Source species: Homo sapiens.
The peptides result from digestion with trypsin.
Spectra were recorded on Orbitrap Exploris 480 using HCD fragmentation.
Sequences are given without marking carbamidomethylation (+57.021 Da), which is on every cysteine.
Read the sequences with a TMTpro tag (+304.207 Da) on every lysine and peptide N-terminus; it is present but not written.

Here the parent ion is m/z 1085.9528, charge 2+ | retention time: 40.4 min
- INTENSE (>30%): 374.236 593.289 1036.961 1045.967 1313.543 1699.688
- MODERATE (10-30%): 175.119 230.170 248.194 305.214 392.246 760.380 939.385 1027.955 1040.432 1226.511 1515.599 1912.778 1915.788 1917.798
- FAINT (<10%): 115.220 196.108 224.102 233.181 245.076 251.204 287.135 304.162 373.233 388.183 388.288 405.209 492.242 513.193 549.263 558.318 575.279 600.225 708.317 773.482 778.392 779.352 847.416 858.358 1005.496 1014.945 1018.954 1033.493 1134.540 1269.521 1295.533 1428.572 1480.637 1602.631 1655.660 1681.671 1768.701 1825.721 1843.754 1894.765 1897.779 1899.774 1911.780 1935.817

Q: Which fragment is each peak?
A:
175.119  y1 +R
304.162  y2 +E
405.209  y3 +T
492.242  y4 +S
593.289  y5 +T
708.317  y6 +D
779.352  y7 +A
939.385  y8 +C
1040.432  y9 +T
1226.511  y10 +W
1313.543  y11 +S
1428.572  y12 +D
1515.599  y13 +S
1602.631  y14 +S
1699.688  y15 +P
858.358  b5
287.135  y2-NH3
388.183  y3-NH3
575.279  y5-H2O
1295.533  y11-H2O
1681.671  y15-H2O
558.318  b3-H3PO4
760.380  b5-H3PO4
847.416  b6-H3PO4
1033.493  b7-H3PO4
1134.540  b8-H3PO4
1480.637  b11-H3PO4
1036.961  parent-H3PO4++
305.214  intact tag

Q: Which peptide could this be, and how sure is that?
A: S[Phospho]PSSDSWTCADTSTER, very strong

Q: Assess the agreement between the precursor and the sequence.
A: Expected m/z 1085.9496; deviation +2.9 ppm.

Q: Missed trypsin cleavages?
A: No, none.

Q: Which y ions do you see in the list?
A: y1, y2, y3, y4, y5, y6, y7, y8, y9, y10, y11, y12, y13, y14 and y15.